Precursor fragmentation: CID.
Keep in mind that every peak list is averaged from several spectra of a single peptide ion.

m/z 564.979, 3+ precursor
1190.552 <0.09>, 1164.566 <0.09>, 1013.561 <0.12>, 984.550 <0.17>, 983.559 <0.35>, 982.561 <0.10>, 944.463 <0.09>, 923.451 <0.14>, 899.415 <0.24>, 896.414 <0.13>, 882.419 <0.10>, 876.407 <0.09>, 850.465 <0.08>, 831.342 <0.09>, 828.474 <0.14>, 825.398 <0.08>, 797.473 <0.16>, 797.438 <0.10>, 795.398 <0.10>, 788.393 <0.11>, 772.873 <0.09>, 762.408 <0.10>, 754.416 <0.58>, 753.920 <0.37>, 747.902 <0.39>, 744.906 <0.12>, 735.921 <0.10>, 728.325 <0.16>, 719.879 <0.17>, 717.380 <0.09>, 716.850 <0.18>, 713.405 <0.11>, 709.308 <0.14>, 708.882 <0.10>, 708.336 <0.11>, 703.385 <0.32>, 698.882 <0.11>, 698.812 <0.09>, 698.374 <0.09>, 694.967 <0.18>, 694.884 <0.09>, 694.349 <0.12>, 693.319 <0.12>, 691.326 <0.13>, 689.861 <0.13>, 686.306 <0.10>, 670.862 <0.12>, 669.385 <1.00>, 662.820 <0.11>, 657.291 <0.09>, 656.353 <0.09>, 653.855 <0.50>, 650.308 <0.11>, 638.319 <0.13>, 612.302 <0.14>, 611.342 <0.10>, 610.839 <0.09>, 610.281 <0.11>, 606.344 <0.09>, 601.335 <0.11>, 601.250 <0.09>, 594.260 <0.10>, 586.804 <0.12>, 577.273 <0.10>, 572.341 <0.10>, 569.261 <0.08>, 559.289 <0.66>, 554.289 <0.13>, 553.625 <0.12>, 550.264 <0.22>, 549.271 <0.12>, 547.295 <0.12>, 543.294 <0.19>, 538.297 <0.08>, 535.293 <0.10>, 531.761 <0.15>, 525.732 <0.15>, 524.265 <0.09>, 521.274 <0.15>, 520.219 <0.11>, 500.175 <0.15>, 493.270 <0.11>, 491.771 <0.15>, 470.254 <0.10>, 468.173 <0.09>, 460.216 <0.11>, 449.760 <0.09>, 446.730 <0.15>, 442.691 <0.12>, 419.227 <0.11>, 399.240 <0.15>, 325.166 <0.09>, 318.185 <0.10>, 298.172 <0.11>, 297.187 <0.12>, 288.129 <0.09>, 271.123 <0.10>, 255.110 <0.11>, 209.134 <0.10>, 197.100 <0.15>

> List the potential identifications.
WTVSHVWKPISQPK
Confidence: 99%
Other candidates: nothing close

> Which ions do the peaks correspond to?
572.341 is y5, 669.385 is y6, 797.473 is y7, 399.240 is y7^2+, 983.559 is y8, 653.855 is y11^2+, 703.385 is y12^2+, 753.920 is y13^2+, 288.129 is b2, 896.414 is b7, 601.335 is y10-H2O^2+, 694.884 is y12-NH3^2+, 744.906 is y13-H2O^2+, 716.850 is b12-NH3^2+, 559.289 is parent-NH3^3+, 298.172 is internal-PIS, 754.416 is y13^2+ iso1, 984.550 is y8 iso1

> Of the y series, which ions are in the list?
y5, y6, y7, y8, y11, y12 and y13.

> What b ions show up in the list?
b2 and b7.

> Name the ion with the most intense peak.
Peak m/z 669.385 -> y6: the last 6 residues (PISQPK), charge 1+.